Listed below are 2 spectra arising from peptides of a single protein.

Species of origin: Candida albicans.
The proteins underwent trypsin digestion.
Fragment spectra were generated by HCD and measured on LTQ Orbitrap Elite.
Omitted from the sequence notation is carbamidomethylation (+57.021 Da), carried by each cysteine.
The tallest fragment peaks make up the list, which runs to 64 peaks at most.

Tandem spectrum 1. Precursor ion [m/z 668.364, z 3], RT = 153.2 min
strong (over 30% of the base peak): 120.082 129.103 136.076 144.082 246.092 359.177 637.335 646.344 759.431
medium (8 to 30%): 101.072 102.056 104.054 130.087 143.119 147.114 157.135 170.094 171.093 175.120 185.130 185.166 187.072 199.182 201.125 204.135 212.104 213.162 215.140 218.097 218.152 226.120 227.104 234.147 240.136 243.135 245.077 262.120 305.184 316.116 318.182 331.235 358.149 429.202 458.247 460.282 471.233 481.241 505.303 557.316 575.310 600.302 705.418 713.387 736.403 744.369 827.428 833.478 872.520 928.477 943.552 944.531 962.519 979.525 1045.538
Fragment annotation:
147.114  y1 +K
234.147  y2 +S
305.184  y3 +A
505.303  y5 +SL
705.418  y7 +SL
833.478  y8 +Q
962.519  y9 +E
600.302  b5
713.387  b6 +L
827.428  b7 +N
928.477  b8 +T
129.103  y1-H2O
130.087  y1-NH3
201.125  y4-NH3(2+)
637.335  y12-NH3(2+)
226.120  b2-H2O
227.104  b2-NH3
101.072  Q immonium
102.056  E immonium
Top candidate: KDENILNTIEQSLSLASK
Confidence: almost certain

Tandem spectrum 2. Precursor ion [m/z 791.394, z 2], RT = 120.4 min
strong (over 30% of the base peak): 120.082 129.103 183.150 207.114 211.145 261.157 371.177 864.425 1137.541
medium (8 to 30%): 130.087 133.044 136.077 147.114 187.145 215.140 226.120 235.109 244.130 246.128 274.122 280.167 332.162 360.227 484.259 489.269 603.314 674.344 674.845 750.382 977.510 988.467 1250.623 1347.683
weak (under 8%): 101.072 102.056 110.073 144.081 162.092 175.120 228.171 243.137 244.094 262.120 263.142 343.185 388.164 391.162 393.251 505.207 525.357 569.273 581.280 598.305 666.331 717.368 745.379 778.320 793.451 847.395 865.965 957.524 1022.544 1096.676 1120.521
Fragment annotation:
147.114  y1 +K
261.157  y2 +N
360.227  y3 +V
489.269  y4 +E
603.314  y5 +N
750.382  y6 +F
864.425  y7 +N
977.510  y8 +L
1137.541  y9 +C
569.273  y9(2+)
1250.623  y10 +L
1347.683  y11 +P
674.344  y11(2+)
235.109  b2 +SF
332.162  b3 +P
129.103  y1-H2O
130.087  y1-NH3
244.130  y2-NH3
847.395  y7-NH3
1120.521  y9-NH3
207.114  a2
183.150  internal PL-CO
211.145  internal PL
244.094  internal NE
246.128  internal LC-CO
262.120  internal NF
274.122  internal LC
371.177  internal PLC
388.164  internal CLN
391.162  internal FNE
484.259  internal PLCL
505.207  internal NFNE
598.305  internal PLCLN
745.379  internal PLCLNF
102.056  E immonium
120.082  F immonium
133.044  C(cam) immonium
674.845  y11(2+) isotope
Top candidate: SFPLCLNFNEVNK
Confidence: almost certain

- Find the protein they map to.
  Nuclear pore protein (CAALFM_C201220WA, A0A1D8PGB0).

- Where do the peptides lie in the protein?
  KDENILNTIEQSLSLASK (177-194), SFPLCLNFNEVNK (285-297).

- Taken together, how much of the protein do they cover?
  31 out of 960 residues (3%).